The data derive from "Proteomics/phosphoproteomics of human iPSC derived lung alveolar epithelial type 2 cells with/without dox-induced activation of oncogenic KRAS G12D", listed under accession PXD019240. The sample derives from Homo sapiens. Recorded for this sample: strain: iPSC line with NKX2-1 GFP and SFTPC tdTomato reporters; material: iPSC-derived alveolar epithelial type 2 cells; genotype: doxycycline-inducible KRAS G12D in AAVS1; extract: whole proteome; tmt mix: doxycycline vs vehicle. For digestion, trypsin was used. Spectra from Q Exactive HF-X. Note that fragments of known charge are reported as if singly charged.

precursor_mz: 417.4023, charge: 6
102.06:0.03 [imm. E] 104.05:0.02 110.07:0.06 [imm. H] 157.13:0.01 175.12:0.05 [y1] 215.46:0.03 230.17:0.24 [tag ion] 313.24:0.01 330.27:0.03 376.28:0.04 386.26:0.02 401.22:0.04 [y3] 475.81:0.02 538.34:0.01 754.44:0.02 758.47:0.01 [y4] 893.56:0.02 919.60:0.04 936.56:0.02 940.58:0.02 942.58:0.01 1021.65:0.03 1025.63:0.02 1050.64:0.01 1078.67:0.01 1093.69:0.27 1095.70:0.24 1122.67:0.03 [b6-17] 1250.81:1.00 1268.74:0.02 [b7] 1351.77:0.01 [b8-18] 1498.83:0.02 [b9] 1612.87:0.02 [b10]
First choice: TDK[TMT6plex]AHK[TMT6plex]ETENEK[TMT6plex]PER
Reliability: 0.90
Also possible: n/a
Elemental formula: C98[13C]12H182N27[15N]3O35 | Intensity explained: 22% | Bond coverage: 6 of 14 | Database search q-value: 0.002 | Source protein: Midasin (MDN1, Q9NU22) | Residues: 5242-5256 | Measured neutral mass: 2498.370 Da